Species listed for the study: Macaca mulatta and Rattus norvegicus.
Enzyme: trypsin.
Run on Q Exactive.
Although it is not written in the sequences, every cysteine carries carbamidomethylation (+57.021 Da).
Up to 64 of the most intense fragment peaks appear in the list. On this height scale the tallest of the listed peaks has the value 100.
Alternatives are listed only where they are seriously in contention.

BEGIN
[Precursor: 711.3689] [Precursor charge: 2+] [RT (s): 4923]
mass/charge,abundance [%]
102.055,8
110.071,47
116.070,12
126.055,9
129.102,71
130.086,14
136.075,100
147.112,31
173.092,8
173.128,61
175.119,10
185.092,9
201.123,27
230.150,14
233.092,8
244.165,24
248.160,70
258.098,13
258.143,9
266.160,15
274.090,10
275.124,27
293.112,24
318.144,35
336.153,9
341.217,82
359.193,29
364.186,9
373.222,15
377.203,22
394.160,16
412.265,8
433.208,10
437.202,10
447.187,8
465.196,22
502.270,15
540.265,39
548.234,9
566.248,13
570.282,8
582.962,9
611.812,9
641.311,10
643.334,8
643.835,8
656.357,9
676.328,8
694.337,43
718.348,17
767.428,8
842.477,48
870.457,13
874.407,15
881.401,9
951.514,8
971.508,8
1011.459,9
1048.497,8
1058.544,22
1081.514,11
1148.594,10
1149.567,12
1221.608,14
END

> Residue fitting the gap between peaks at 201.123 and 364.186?
A gap of 163.063 fits tyrosine (Y), residue mass 163.063.

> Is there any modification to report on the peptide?
No, there is none to report.

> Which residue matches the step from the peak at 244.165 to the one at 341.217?
Gap of 97.052 observed, consistent with residue mass 97.053 for proline (P).

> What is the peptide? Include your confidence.
1) SLYSEPFKEPPK - 0.99

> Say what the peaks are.
102.06: E immonium, 129.10: y1-H2O, 130.09: y1-NH3, 136.08: Y immonium, 147.11: y1, 173.13: a2, 201.12: b2, 244.17: y2, 341.22: y3, 364.19: b3, 373.22: internal PFK, 433.21: b4-H2O, 842.48: y7, 971.51: y8, 1058.54: y9, 1081.51: b9, 1221.61: y10

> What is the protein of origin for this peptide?
Microtubule associated protein 6 (MAP6, A0A5F8AFI8, Macaca mulatta), residues 363 to 374; it is shared, with other genes numbering 1.

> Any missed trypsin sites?
It contains 1, located after K8.

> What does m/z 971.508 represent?
mz=971.508; ion=y8; description=the last 8 residues (EPFKEPPK), charge 1+